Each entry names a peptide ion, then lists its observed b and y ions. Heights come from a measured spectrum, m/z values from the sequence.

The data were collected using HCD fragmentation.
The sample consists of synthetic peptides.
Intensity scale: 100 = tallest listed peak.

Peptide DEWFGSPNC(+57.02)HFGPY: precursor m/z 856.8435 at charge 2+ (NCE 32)
182.081:10 "y1"
245.077:62 "b2"
279.134:47 "y2"
336.155:14 "y3"
431.156:81 "b3"
496.208:16 "y8++"
539.724:5 "y9++"
578.225:11 "b4"
620.283:28 "y5"
635.246:13 "b5"
780.313:15 "y6"
894.356:10 "y7"
991.409:100 "y8"
1078.441:28 "y9"
1135.463:84 "y10"
1282.531:38 "y11"

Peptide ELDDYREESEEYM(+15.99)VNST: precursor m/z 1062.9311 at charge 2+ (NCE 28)
207.098:17 "y2"
243.134:11 "b2"
321.140:25 "y3"
420.209:11 "y4"
473.188:7 "b4"
567.244:11 "y5"
633.760:8 "b10++"
698.281:43 "b11++"
730.308:5 "y6"
779.813:18 "b12++"
792.352:14 "b6"
853.330:17 "b13++"
921.395:9 "b7"
1050.438:44 "b8"
1137.469:21 "b9"
1266.512:50 "b10"
1395.555:100 "b11"
1558.618:48 "b12"
1705.653:32 "b13"
1804.722:17 "b14"

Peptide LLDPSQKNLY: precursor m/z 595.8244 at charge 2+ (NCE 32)
182.081:48 "y1"
227.175:73 "b2"
342.202:53 "b3"
391.724:1 "b7++"
409.208:1 "y3"
425.227:49 "y7++"
439.255:2 "b4"
448.745:6 "b8++"
482.740:5 "y8++"
526.287:1 "b5"
537.303:36 "y4"
654.346:5 "b6"
665.362:11 "y5"
752.394:17 "y6"
782.441:8 "b7"
849.446:100 "y7"
896.484:27 "b8"
964.473:33 "y8"
1009.568:9 "b9"
1077.557:4 "y9"

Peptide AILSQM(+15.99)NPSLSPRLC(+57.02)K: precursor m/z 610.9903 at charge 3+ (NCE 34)
147.113:16 "y1"
185.128:85 "b2"
298.213:10 "b3"
307.143:8 "y2"
337.194:3 "y5++"
380.710:6 "y6++"
385.245:2 "b4"
420.228:4 "y3"
437.252:2 "y7++"
480.768:6 "y8++"
529.295:53 "y9++"
576.329:3 "y4"
586.316:19 "y10++"
659.834:20 "y11++"
660.339:17 "b6"
673.381:53 "y5"
723.863:8 "y12++"
760.413:63 "y6"
767.379:31 "y13++"
774.381:4 "b7"
823.921:16 "y14++"
873.497:28 "y7"
960.530:22 "y8"
1057.582:100 "y9"
1171.625:30 "y10"
1318.661:6 "y11"

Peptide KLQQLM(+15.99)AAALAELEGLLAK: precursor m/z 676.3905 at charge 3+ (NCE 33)
147.113:17 "y1"
218.150:24 "y2"
242.186:4 "b2"
306.197:8 "b5++"
331.234:24 "y3"
370.245:3 "b3"
372.237:2 "y7++"
379.715:38 "b6++"
415.234:38 "b7++"
436.758:9 "y8++"
444.318:8 "y4"
450.752:43 "b8++"
472.277:5 "y9++"
486.271:36 "b9++"
498.303:9 "b4"
501.340:50 "y5"
542.813:18 "b10++"
578.331:13 "b11++"
611.388:15 "b5"
630.382:55 "y6"
642.853:7 "b12++"
743.466:59 "y7"
758.423:15 "b6"
829.460:38 "b7"
829.463:38 "y16++"
872.509:72 "y8"
900.497:31 "b8"
943.546:96 "y9"
971.534:100 "b9"
1056.630:29 "y10"
1084.618:13 "b10"
1127.667:25 "y11"
1155.655:5 "b11"
1198.704:3 "y12"
1284.698:6 "b12"

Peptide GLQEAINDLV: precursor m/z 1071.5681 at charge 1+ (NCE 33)
171.113:28 "b2"
299.171:69 "b3"
428.214:54 "b4"
499.251:100 "b5"
612.335:21 "b6"
841.405:8 "b8"

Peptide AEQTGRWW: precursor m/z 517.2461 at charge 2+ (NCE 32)
201.087:35 "b2"
205.097:56 "y1"
329.146:9 "b3"
391.176:9 "y2"
430.193:4 "b4"
547.278:8 "y3"
604.299:65 "y4"
643.316:12 "b6"
705.347:100 "y5"
829.395:10 "b7"
833.405:86 "y6"

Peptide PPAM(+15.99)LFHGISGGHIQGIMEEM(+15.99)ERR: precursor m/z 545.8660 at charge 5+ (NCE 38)
166.114:47 "y2++"
175.119:100 "y1"
195.113:11 "b2"
246.118:10 "y5+++"
266.150:15 "b3"
331.220:23 "y2"
368.674:12 "y5++"
405.702:12 "b7++"
413.185:26 "b4"
434.213:38 "b8++"
515.582:10 "y12+++"
526.269:33 "b5"
562.781:15 "b11++"
577.300:14 "b17+++"
582.607:27 "y15+++"
583.768:48 "y9++"
591.292:35 "b12++"
607.298:71 "y4"
639.309:29 "y17+++"
647.798:38 "y10++"
659.822:16 "b13++"
663.994:33 "b19+++"
673.338:61 "b6"
684.995:22 "y18+++"
704.340:31 "y11++"
873.406:16 "y15++"
958.459:19 "y17++"
995.487:16 "b19++"

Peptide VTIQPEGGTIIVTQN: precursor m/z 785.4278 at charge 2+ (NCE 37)
133.061:44 "y1"
201.123:100 "b2"
261.119:73 "y2"
314.207:13 "b3"
362.167:63 "y3"
442.266:46 "b4"
461.235:9 "y4"
668.361:71 "b6"
782.404:7 "b8"
883.452:45 "b9"
996.536:33 "b10"
1109.620:7 "b11"

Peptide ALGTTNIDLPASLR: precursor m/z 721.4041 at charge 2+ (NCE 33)
175.119:10 "y1"
185.128:21 "b2"
242.150:11 "b3"
288.203:4 "y2"
343.198:6 "b4"
375.235:5 "y3"
442.764:1 "y8++"
446.272:4 "y4"
543.325:86 "y5"
550.309:1 "y10++"
558.288:3 "b6"
629.344:1 "y12++"
656.409:72 "y6"
671.372:3 "b7"
685.886:1 "y13++"
771.436:100 "y7"
786.399:2 "b8"
884.520:29 "y8"
899.483:1 "b9"
998.563:36 "y9"
1099.611:31 "y10"
1200.658:4 "y11"
1257.680:21 "y12"
1370.764:1 "y13"

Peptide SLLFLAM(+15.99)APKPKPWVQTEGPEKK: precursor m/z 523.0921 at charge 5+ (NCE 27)
147.113:4 "y1"
201.123:35 "b2"
251.155:1 "y4++"
275.208:5 "y2"
279.666:4 "y5++"
314.207:8 "b3"
394.711:1 "y7++"
458.740:2 "y8++"
501.303:2 "y4"
508.612:1 "y13+++"
558.325:7 "y5"
607.340:3 "y16+++"
649.841:4 "y11++"
656.352:9 "y17+++"
680.031:61 "y18+++"
687.367:2 "y6"
717.726:100 "y19+++"
762.414:4 "y13++"
766.749:33 "y20+++"
788.415:4 "y7"
874.988:6 "y15++"
910.507:2 "y16++"
916.473:3 "y8"

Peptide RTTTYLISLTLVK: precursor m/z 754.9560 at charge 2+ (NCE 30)
147.113:100 "y1"
246.181:68 "y2"
359.265:29 "y3"
368.703:10 "b6++"
425.245:22 "b7++"
460.251:16 "b4"
460.313:23 "y4"
468.761:33 "b8++"
525.303:4 "b9++"
573.397:3 "y5"
575.827:92 "b10++"
660.429:24 "y6"
681.903:3 "b12++"
736.399:47 "b6"
773.513:6 "y7"
849.483:94 "b7"
886.597:3 "y8"
936.515:37 "b8"
1049.599:37 "b9"
1150.647:75 "b10"
1263.731:89 "b11"
1362.799:58 "b12"